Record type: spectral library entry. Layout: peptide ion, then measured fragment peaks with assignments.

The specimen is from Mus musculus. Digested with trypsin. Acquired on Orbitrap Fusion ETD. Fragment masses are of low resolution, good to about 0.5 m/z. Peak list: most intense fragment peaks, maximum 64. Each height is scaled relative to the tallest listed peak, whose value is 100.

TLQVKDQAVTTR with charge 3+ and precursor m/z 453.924
187.15, 14 = a2
188.16, 2
215.14, 11 = b2
216.13, 2
343.17, 2
376.44, 2
377.10, 8 = y3
378.16, 2 = y3 iso1
382.72, 8
401.09, 3
402.17, 2
403.13, 2
407.39, 1
414.31, 1
416.20, 2
420.33, 2
421.01, 1
422.88, 1
424.13, 3 = b4-H2O
431.56, 2
432.44, 3
433.57, 3
434.49, 1
435.42, 4
436.40, 5
437.23, 1
437.98, 2
438.97, 2
442.08, 4 = b4
442.97, 6 = b8++
444.30, 4
445.36, 12
459.95, 2 = y8++
476.25, 5 = y4
477.30, 2 = y4 iso1
486.25, 4
487.25, 5
488.24, 2
492.44, 3 = b9++
509.47, 20 = y9++
510.33, 3
542.97, 1
547.26, 2 = y5
548.32, 1
557.84, 2
563.16, 1
564.55, 26 = y10-H2O++
565.39, 12
572.48, 3
573.51, 100 = y10++
574.38, 16
605.28, 1
606.30, 3
607.24, 1
630.38, 1
646.23, 2
647.26, 3
690.30, 4
691.28, 7
692.26, 4
693.28, 1
694.26, 8
724.29, 1
884.48, 1
Estimated confidence: 99%

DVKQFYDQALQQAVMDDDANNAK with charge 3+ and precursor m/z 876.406
681.91, 11
704.28, 10
710.47, 12 = y13++
732.94, 17 = b12++
747.26, 17 = y7
748.25, 9 = y7 iso1
754.17, 14
759.62, 22
760.54, 10
768.58, 55 = b13++
769.39, 17
781.45, 15 = b6
803.57, 10
805.18, 9
808.71, 12
809.63, 20
810.52, 15
812.80, 12
818.06, 68 = b14++
819.00, 29
820.09, 14
830.29, 10
834.29, 20
835.28, 11
838.65, 13
842.62, 10
843.61, 11
845.42, 16
846.74, 20
848.00, 17
849.31, 14
850.62, 23
851.59, 20
853.19, 12
854.19, 20
855.49, 28
856.35, 15
858.13, 9
859.18, 12
860.06, 11
862.39, 46 = y8
863.29, 20 = y8 iso1
864.53, 17
865.61, 10
867.46, 13
941.03, 11 = b16++
976.47, 12
979.61, 11
993.35, 100 = y9
994.37, 55 = y9 iso1
995.28, 27
1005.39, 11 = y18++
1018.50, 17
1091.69, 11 = b19++
1092.45, 59 = y10
1093.51, 26 = y10 iso1
1095.45, 11 = b9
1163.39, 20 = y11
1164.42, 12 = y11 iso1
1205.89, 12
1206.93, 12
1208.56, 12 = b10
1241.22, 17 = b22++
1242.22, 10
Estimated confidence: 99%

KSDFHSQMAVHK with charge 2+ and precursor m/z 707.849
276.11, 19
277.21, 16
288.88, 13
390.13, 20
391.14, 20
392.13, 14
432.25, 21
433.10, 16
445.11, 10
461.16, 11 = b4-NH3
462.11, 18
463.20, 18
489.24, 10
490.26, 16
491.22, 22
527.16, 9
528.09, 12
533.28, 12
544.19, 22
561.21, 23
562.31, 30
580.41, 15
593.68, 18
600.43, 11 = y10++
615.36, 36 = b5
616.35, 16 = b5 iso1
634.82, 61 = b11++ or y11-H2O++
635.78, 13
642.16, 19
644.04, 67 = y11++
644.93, 41
646.78, 15
647.99, 11
649.26, 13
650.53, 10
651.50, 26
655.48, 10
659.34, 30
663.74, 36
664.82, 19
665.90, 9
668.00, 10
670.25, 11
671.53, 10
672.25, 14
673.34, 23
674.34, 9
677.74, 30
678.66, 23
681.59, 9
685.93, 22
687.15, 21
689.58, 38
690.41, 82
691.22, 49
694.10, 10
695.68, 10
699.13, 100 = p-H2O++
699.92, 36
800.33, 13 = y7
937.40, 13 = y8
1084.60, 9 = y9
1131.48, 20 = b10
1132.48, 33
Estimated confidence: 99%

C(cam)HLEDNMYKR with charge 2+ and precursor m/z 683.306
281.04, 4
298.09, 9 = b2
411.12, 7 = b3
466.20, 2 = y3
473.30, 2
509.33, 3
524.20, 3
532.38, 2
533.25, 18
534.78, 3 = y8++
540.33, 3 = b4
553.19, 2
569.51, 3
590.89, 4
603.52, 6
605.57, 2
611.54, 6
612.37, 3
618.75, 3
620.13, 6
620.81, 6
623.36, 2
629.32, 8
630.32, 2
631.33, 3
635.20, 2
637.18, 4 = b5-H2O
638.21, 10 = b5-NH3
639.25, 7
642.13, 2
643.98, 2
645.38, 5
647.47, 4
648.38, 4
650.99, 2
652.01, 3
652.98, 5
654.13, 4
655.24, 9 = b5
656.39, 5 = b5 iso1
658.44, 2
660.96, 6
661.77, 4
664.41, 6
665.35, 55
666.35, 100
667.72, 2
671.75, 3
674.10, 11 = p-H2O++
674.88, 43
711.26, 12 = y5
712.28, 4 = y5 iso1
824.42, 4
826.36, 8 = y6
827.31, 4 = y6 iso1
900.24, 2 = b7
937.32, 2 = y7-H2O
955.39, 18 = y7
956.36, 9 = y7 iso1
1063.32, 2 = b8
1068.46, 24 = y8
1069.48, 13 = y8 iso1
1191.48, 3 = b9
1192.47, 2 = b9 iso1
Estimated confidence: 99%

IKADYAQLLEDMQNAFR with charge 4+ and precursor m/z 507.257
317.85, 22
322.23, 57 = y2
393.22, 36 = y3
395.82, 47 = b7++
396.70, 16
413.07, 16
443.53, 17
450.37, 18
452.41, 73 = b8++
461.13, 29
464.51, 25
473.18, 19
476.38, 20
477.30, 17
484.55, 23
485.94, 28
486.92, 29
487.95, 20
489.25, 34 = y4-H2O
490.20, 63
492.09, 41
493.17, 16
494.03, 18
494.89, 34
495.92, 30
496.97, 48
498.50, 63
499.38, 41
545.47, 26
553.52, 20
562.41, 89 = y9++
563.37, 34
569.16, 45
573.34, 19 = b10++ or b5-H2O
580.61, 24
587.52, 16
591.22, 20 = b5
599.04, 21
600.30, 21
604.83, 21
610.53, 23
618.55, 61
619.35, 41
620.27, 17
630.93, 100 = b11++
631.89, 33
635.38, 30 = y5
636.20, 22
637.36, 22
638.47, 21
646.59, 21
658.37, 16
661.52, 17
662.31, 24 = b6
671.35, 20
682.53, 19
683.46, 19
687.39, 16
696.44, 33 = b12++
705.04, 60
706.04, 21
760.50, 18 = b13++
790.31, 22 = b7
817.62, 26 = b14++
Estimated confidence: 99%